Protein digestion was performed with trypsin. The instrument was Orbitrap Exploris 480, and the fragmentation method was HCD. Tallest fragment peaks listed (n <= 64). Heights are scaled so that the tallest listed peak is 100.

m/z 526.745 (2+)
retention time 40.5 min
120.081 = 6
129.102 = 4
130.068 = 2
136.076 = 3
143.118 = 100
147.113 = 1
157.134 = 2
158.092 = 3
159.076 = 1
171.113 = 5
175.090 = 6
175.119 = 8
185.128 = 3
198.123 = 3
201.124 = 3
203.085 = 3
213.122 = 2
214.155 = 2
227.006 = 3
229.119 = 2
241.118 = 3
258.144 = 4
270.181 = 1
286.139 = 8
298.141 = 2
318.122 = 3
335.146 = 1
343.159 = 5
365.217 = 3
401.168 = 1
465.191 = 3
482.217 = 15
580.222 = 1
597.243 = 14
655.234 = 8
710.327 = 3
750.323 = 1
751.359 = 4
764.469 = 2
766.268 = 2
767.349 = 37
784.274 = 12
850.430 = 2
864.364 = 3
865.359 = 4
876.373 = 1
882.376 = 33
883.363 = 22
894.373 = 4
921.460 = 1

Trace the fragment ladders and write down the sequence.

Neutral mass 1051.475 Da (precursor m/z 526.745, 2+).

The y-ion series, read from the C-terminus, with a start of 19.018 (water plus a proton):
y1 175.119: +156.101 = R
y2 335.146: +160.027 = C(+57.02)
y3 482.217: +147.071 = F
y4 597.243: +115.026 = D
y5 710.327: +113.084 = L/I
y6 767.349: +57.022 = G
y7 882.376: +115.027 = D
Gap from the last y ion to MH+: 170.11 = L/I with the terminal +57.02

The b-ion series, read from the N-terminus, with a start of 1.007 (one proton):
b1 171.113: +170.106 = L/I with the terminal +57.02
b2 286.139: +115.026 = D
b3 343.159: +57.020 = G

This spectrum was matched to [+57.0215]-IDGLDFC[+57.0215]R, which has a computed mass of 1051.476 Da. Caveat: nothing in these steps tells L from I.

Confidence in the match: fairly high, 85%
Assigned peaks:
175.119  y1 +R
335.146  y2 +C[+57.0215]
482.217  y3 +F
597.243  y4 +D
710.327  y5 +L
767.349  y6 +G
882.376  y7 +D
171.113  b1 +[+57.0215]-I
286.139  b2 +D
343.159  b3 +G
158.092  y1-NH3
318.122  y2-NH3
465.191  y3-NH3
580.222  y4-NH3
750.323  y6-NH3
864.364  y7-H2O
143.118  a1
258.144  a2
201.124  int(LD-CO)
229.119  int(LD)
401.168  int(DGLD)
120.081  Imm-F